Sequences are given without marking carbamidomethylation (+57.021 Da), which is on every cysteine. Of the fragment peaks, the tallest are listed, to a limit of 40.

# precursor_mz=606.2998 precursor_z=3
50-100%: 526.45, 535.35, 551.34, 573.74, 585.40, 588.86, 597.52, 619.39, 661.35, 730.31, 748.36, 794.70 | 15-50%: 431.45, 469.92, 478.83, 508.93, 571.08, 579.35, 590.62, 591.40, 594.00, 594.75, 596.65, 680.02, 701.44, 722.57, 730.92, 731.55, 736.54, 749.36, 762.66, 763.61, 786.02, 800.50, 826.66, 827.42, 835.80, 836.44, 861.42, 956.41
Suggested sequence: EFEHQTALLECLQAK
Estimated probability: 0.99
Modified residues: only the fixed ones
Molecular formula: C79H125N21O26S
Monoisotopic mass: 1815.8825 Da
Precursor mass error: -2.7 ppm
Intensity explained: 34%
Neutral mass: 1815.878 Da
Peak identities:
  431.45 y7++
  478.83 b8++
  535.35 b9++
  573.74 y10++
  619.39 y5
  680.02 b11++
  736.54 b12++
  748.36 y6
  749.36 y6 M+1
  800.50 b13++
  835.80 b14++
  861.42 y7
  956.41 b8

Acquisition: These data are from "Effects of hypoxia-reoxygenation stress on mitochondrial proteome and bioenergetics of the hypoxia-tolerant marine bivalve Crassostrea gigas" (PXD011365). The analysed material came from Magallana gigas. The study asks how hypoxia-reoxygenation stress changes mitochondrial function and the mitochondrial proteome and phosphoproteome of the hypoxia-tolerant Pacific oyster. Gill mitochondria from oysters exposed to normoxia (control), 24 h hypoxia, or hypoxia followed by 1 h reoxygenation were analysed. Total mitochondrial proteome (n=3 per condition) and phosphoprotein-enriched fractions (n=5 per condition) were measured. Sample details: material: gill mitochondria; extract: phosphoprotein-enriched mitochondrial proteins. Digestion was done with trypsin. Fragment masses are of low resolution, good to about 0.5 m/z.